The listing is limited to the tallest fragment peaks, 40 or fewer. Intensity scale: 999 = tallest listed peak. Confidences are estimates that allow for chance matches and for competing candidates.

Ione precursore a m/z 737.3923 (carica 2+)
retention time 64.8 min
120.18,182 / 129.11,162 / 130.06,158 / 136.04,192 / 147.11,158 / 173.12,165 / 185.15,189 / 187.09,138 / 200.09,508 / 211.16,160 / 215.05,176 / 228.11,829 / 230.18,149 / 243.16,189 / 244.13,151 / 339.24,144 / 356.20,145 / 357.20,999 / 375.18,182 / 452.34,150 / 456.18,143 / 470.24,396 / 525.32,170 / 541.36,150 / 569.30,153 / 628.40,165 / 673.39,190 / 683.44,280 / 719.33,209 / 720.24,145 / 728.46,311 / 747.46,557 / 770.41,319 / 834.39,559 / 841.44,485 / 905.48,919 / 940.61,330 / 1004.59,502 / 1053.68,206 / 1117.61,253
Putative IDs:
#1 NLELVASPSIM[Oxidation]QR, probability 99%
Intensity explained: 57%
Observed mass: 1472.770 Da
Residues the ladder does not order: N1-L2, P8-R13
Marked peaks: 200.09 a2; 211.16 b2-NH3; 228.11 b2; 339.24 b3-H2O; 357.20 b3; 452.34 b4-H2O; 470.24 b4; 541.36 a5; 569.30 b5; 728.46 prec-H2O++; 747.46 y6; 834.39 y7; 905.48 y8; 1004.59 y9; 1117.61 y10

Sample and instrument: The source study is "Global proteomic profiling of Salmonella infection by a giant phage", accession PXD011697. This one is from Salmonella phage SPN3US. Experimental condition: material: cells; medium: M9CA medium with glucose. The peptides come from proteins digested with trypsin. Instrument: Orbitrap Fusion Lumos. Low-resolution MS/MS; allow 0.5 m/z on fragment masses.